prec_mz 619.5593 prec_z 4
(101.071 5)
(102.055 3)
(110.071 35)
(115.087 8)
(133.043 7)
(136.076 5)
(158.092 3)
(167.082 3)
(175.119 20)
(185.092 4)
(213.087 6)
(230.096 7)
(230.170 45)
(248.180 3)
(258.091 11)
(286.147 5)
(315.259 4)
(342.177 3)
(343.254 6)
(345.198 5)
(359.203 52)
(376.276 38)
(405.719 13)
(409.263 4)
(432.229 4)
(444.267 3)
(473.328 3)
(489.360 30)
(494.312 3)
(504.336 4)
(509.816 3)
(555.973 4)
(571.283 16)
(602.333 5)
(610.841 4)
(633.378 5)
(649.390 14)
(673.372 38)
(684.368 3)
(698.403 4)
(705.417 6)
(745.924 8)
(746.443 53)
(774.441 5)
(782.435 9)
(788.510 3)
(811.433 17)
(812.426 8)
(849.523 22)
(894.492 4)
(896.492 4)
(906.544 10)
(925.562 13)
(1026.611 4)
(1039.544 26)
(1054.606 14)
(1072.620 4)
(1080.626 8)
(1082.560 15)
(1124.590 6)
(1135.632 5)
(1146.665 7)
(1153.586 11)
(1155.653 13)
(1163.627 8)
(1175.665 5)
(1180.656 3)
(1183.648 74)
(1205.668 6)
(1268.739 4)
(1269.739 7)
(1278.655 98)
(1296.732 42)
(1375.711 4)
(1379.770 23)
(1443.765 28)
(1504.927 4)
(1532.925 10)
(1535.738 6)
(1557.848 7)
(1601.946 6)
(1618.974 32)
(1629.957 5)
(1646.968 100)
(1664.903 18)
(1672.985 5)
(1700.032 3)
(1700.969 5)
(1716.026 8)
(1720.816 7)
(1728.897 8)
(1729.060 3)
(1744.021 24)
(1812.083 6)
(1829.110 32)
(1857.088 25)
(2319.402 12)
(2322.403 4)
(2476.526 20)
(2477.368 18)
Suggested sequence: (tmt)-K(tmt)FDGPC(cam)DPC(cam)QGALPDPSR, 99%
Elemental formula: C100[13C]8H169N27[15N]2O33S2
Calculated monoisotopic mass: 2474.2088 Da
Precursor error: -0.3 ppm
Explained intensity: 23%
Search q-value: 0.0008
Protein match: Agrin (AGRN, O00468)
Species: Homo sapiens
Measured neutral mass: 2474.208 Da
Annotation: 101.071: immonium Q | 133.043: immonium C(cam) | 158.092: y1-NH3 | 175.119: y1 | 230.170: intact tag | 286.147: y5++ | 342.177: y3-NH3 | 359.203: y3 | 571.283: y5 | 684.368: y6 | 812.426: y8 | 849.523: b3 | 906.544: b4 | 1135.632: a6 | 1163.627: b6 | 1278.655: b7 | 1375.711: b8 | 1535.738: b9 | 1720.816: b11

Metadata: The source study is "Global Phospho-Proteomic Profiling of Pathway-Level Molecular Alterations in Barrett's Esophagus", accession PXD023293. Organism of origin: Homo sapiens. The sample: material: esophageal biopsy; multiplexed: Barrett's esophagus, paired adjacent normal and non-Barrett's control biopsies. Proteins were cut into peptides with trypsin. The instrument in this experiment was Q Exactive HF-X. Processing: isotope clusters collapsed and converted to charge 1; other peaks left as measured.